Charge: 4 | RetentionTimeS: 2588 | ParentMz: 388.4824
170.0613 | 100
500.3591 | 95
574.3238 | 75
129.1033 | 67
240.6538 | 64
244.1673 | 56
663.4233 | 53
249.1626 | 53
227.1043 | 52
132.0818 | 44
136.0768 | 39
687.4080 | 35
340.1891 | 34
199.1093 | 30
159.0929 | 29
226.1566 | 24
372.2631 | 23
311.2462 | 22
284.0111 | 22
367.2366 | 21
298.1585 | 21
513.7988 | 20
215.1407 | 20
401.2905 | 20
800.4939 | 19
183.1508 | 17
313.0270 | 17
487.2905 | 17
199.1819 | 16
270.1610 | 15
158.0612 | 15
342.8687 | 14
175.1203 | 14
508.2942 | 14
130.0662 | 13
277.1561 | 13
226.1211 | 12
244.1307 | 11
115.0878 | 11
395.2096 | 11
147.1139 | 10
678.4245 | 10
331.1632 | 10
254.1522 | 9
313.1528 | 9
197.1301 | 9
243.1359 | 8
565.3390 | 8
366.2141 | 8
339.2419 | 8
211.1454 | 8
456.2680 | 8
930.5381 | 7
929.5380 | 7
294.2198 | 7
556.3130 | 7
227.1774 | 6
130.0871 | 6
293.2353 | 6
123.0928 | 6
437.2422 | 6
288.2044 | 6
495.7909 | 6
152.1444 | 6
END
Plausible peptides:
  WKPLPELLSDKPK (firm, 99%)
Formula: C74H119N17O19
Theoretical neutral mass: 1549.8868 Da
Bonds covered: 9 of 12
Fragment ions: y1-H2O = 129.10, y1-NH3 = 130.09, y1 = 147.11, imm W = 159.09, y2-H2O = 226.16, y2 = 244.17, b2-NH3 = 298.16, int SDK-H2O = 313.15, int SDK = 331.16, int KPL = 339.24, int LPE = 340.19, y9^3 = 342.87, y3 = 372.26, b3-NH3 = 395.21, int PLPE = 437.24, y8-H2O^2 = 456.27, y4 = 487.29, b4-NH3 = 508.29, y9^2 = 513.80, y5-H2O = 556.31, y5 = 574.32, y6 = 687.41, y7 = 800.49, y8 = 929.54, y8 13C = 930.54

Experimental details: Derived from Homo sapiens. MS/MS fragmentation: HCD.